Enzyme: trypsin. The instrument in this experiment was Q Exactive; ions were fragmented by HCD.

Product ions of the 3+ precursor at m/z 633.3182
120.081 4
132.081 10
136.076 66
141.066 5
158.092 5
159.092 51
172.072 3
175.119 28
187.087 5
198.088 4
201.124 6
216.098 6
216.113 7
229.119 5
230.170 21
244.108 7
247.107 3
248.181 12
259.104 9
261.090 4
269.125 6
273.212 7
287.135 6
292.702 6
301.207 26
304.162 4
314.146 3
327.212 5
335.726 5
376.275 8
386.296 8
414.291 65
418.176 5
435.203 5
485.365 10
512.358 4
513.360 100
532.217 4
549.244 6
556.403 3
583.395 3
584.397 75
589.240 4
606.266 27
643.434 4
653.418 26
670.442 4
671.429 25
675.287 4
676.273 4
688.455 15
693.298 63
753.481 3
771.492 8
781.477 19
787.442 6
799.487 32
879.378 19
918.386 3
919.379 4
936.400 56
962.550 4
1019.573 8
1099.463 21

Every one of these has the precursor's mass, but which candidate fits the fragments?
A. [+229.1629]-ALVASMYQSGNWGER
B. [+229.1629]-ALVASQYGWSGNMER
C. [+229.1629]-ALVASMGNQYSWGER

The answer is B. Matched b and y ions: 8 for A, 17 for B and 8 for C.

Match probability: 0.99
Peak assignments: 136.076 = immonium Y | 158.092 = y(1)-NH3 | 159.092 = immonium W | 172.072 = int(GN) | 175.119 = y(1) | 198.088 = int(SQ-H2O) | 216.098 = int(SQ) | 216.113 = int(GW-CO) | 230.170 = whole tag | 244.108 = int(GW) | 259.104 = int(SGN) | 261.090 = int(ME) | 273.212 = a(1) | 287.135 = y(2)-NH3 | 301.207 = b(1) | 304.162 = y(2) | 386.296 = a(2) | 414.291 = b(2) | 418.176 = y(3)-NH3 | 435.203 = y(3) | 485.365 = a(3) | 513.360 = b(3) | 532.217 = y(4)-NH3 | 549.244 = y(4) | 556.403 = a(4) | 584.397 = b(4) | 589.240 = y(5)-NH3 | 606.266 = y(5) | 643.434 = a(5) | 653.418 = b(5)-H2O | 671.429 = b(5) | 675.287 = y(6)-H2O | 676.273 = y(6)-NH3 | 693.298 = y(6) | 771.492 = a(6) | 781.477 = b(6)-H2O | 799.487 = b(6) | 879.378 = y(7) | 918.386 = y(8)-H2O | 919.379 = y(8)-NH3 | 936.400 = y(8) | 962.550 = b(7) | 1019.573 = b(8) | 1099.463 = y(9)